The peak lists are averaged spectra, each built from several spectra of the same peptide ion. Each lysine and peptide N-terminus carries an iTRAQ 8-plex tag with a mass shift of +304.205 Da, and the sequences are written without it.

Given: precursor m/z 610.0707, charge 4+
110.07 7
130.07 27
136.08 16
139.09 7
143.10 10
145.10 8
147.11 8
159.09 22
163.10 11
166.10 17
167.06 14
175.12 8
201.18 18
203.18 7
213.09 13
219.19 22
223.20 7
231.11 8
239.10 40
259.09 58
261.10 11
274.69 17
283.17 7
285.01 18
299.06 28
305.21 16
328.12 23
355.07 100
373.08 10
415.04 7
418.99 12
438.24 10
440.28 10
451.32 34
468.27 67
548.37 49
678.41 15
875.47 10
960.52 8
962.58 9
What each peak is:
ion	m/z
y1	451.32
y2	548.37
y2^2	274.69
y5	875.47
y5^2	438.24
b1	468.27
b3	678.41
a1	440.28
int PDD	328.12
imm(Y)	136.08
imm(W)	159.09
cleaved tag	305.21
First choice: YPLVDGQGNWGAPDDPK (0.90)
PTMs: only the fixed ones
Monoisotopic mass: 2436.2535 Da
Cleavages seen: 5 of 16
Taxon: Escherichia coli
Order taken from the database: P2-L3, V4-A12, P13-D15

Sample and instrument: Derived from Escherichia coli. Fragment ions were generated by HCD.